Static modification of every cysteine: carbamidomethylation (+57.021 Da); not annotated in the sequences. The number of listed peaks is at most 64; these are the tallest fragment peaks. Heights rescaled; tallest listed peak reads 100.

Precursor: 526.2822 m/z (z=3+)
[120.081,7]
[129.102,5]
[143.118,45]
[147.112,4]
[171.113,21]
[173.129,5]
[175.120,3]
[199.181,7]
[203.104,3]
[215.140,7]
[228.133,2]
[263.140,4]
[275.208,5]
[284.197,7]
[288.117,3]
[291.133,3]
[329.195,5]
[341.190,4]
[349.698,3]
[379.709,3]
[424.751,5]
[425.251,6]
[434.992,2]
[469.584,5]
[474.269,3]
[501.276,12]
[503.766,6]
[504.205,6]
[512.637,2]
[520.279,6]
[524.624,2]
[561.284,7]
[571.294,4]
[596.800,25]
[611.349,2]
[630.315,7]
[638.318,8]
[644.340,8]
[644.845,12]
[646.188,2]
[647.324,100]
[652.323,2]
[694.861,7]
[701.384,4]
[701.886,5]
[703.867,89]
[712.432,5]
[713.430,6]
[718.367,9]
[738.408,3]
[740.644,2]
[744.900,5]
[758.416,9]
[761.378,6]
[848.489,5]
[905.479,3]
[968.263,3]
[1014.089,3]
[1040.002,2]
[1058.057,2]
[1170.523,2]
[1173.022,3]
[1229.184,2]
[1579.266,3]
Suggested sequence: GLITADTFKEPTQR
Chance of being right: 99%
Formula: C69H113N19O23
Explained intensity: 68%
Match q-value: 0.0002
Protein match: Large ribosomal subunit protein eL27A (rpl2701, O14388)
Precursor neutral mass: 1575.825 Da
Marked peaks: 647.324: y11++, 703.867: y12++, 143.118: a2, 596.800: y10++, 171.113: b2, 501.276: y4, 758.416: y6, 638.318: y11-H2O++, 120.081: imm. F, 694.861: y12-H2O++, 561.284: y9++, 215.140: int. IT, 284.197: b3, 630.315: y5, 503.766: y8++, 520.279: p-H2O+++, 175.120: y1, 379.709: y6++, 474.269: b9++, 905.479: y7, 288.117: int. TAD

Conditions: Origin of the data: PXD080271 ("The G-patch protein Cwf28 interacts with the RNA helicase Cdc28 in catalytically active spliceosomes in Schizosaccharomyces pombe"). Derived from Schizosaccharomyces pombe. Experimental condition: strain: h- cwf28-TAP::KanMX4; genotype: Cwf28 C-terminally TAP-tagged; material: tandem affinity purification eluate from cells; treatment: bait: Cwf28-TAP; medium: YE + 5S, 32 °C; extract: tandem affinity purification, tryptic digest. The peptides result from digestion with trypsin. Tandem mass spectra were obtained on LTQ Orbitrap Elite by means of HCD fragmentation.